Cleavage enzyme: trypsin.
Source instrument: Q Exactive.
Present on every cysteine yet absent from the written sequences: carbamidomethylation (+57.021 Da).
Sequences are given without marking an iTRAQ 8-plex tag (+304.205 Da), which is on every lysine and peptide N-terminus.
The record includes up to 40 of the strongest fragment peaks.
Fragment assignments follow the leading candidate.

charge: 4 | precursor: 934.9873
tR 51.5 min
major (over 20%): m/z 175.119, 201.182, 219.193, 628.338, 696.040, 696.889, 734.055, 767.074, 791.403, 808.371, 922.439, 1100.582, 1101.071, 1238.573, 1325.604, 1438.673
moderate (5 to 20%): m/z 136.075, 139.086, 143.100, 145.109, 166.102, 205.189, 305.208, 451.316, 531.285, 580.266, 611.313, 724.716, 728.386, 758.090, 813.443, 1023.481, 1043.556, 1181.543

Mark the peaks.
y1 175.119; y5 531.285; y6 628.338; y7 791.403; y8 922.439; y9 1023.481; y11 1181.543; y12 1238.573; y13 1325.604; y14 1438.673; b2 580.266; b4 808.371; b12++ 1043.556; b12+++ 696.040; b13++ 1100.582; b13+++ 734.055; b14+++ 767.074; y6-NH3 611.313; imm Y 136.075; intact tag 305.208

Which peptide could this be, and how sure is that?
CDIDIRKDLYANNVLSGGTTMYPGIADR
Confidence: 0.99
Runners-up: -